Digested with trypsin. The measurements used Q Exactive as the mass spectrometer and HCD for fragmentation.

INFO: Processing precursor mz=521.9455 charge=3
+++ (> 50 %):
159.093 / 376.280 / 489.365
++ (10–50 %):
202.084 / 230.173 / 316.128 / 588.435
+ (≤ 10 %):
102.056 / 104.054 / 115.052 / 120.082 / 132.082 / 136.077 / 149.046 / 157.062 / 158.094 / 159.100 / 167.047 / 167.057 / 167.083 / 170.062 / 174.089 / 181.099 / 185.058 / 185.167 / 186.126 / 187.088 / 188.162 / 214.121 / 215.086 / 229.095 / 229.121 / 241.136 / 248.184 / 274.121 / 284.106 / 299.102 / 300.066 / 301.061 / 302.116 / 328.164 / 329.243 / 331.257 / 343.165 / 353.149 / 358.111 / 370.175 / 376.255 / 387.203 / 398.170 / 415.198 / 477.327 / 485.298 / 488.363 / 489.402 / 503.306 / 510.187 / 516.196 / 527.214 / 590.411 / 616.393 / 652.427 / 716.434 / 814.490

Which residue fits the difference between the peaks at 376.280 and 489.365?
Peak-to-peak difference 113.085; matches leucine or isoleucine (L/I), residue mass 113.084.

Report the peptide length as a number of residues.
Length: 11 residues.

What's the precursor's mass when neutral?
The calculation (m/z − 1.00728) × 3 returns 1562.815 Da.

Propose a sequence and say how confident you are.
1. SNNVEMDWVLK[+229.1629] (confidence 99%)

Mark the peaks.
376.280 y1; 489.365 y2; 588.435 y3; 202.084 b2; 316.128 b3; 415.198 b4; 185.058 b2-NH3; 299.102 b3-NH3; 398.170 b4-NH3; 527.214 b5-NH3; 174.089 a2; 387.203 a4; 186.126 internal NV-CO; 214.121 internal NV; 229.095 internal NN; 229.121 internal VE; 274.121 internal DW-CO; 302.116 internal DW; 328.164 internal NNV; 343.165 internal NVE; 102.056 E immonium; 104.054 M immonium; 159.093 W immonium; 230.173 tag ion